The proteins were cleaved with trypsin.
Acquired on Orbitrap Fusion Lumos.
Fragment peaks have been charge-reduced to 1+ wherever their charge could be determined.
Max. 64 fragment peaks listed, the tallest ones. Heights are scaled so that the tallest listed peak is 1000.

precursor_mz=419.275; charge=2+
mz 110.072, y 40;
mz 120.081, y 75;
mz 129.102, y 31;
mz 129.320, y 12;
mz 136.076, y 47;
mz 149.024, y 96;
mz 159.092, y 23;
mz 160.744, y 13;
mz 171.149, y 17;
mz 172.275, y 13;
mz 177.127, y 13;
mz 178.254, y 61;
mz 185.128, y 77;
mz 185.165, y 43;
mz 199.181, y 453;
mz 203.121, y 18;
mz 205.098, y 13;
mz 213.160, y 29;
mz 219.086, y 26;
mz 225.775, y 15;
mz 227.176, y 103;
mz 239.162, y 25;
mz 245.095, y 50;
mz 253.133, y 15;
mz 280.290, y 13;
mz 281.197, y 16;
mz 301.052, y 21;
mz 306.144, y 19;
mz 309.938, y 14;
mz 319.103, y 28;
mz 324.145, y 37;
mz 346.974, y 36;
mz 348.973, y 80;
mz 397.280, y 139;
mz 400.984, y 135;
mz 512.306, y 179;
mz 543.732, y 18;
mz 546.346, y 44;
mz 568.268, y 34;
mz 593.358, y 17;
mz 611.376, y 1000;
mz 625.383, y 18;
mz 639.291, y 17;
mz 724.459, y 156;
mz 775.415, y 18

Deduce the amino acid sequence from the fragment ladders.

A neutral mass of 836.535 Da follows from the precursor at m/z 419.275 with charge 2+.

Reading from the C-terminal end, the y series starts at water plus a proton (19.018):
y1 185.128: +166.110 = R(+10.01)
y3 397.280: +212.152 = a gap, perhaps L/I + V
y4 512.306: +115.026 = D
y5 611.376: +99.070 = V
y6 724.459: +113.083 = L/I
Going from the last y ion to the whole peptide (MH+): 113.08 = L/I

Combined: LLVD[212.152]R(+10). These steps give only the mass of each gap. Read L as L or I.

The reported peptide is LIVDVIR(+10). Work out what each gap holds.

The gap of 212.152 is VI, calculated 212.152.
Its calculated mass is 836.536 Da, and the precursor gives 836.535.

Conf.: 0.99
Interpreted peaks: y_1 at 185.13, int. IV-CO at 185.17, a_2 at 199.18, int. IV at 213.16, b_2 at 227.18, y_3 at 397.28, y_4 at 512.31, y_5 at 611.38, y_6 at 724.46